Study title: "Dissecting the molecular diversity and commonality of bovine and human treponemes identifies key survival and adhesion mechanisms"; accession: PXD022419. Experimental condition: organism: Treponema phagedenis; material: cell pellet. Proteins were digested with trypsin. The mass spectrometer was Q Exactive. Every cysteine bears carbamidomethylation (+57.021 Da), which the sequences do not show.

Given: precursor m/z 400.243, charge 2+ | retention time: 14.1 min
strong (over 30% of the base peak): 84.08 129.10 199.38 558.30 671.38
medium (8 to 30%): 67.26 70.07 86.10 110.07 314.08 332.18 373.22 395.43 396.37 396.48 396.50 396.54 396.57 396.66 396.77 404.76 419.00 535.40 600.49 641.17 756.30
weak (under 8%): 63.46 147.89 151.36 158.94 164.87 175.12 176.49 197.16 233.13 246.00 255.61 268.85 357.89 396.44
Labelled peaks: y1 = 175.12, y3 = 373.22, y5 = 558.30, y6 = 671.38, imm P = 70.07, imm K-NH3 = 84.08, imm L/I = 86.10
Match: KLANPTR, probability 95%
Mods: none; Formula: C34H62N12O10; Intensity explained: 39%; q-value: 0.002; Stretches of unproven order: A3-N4, P5-T6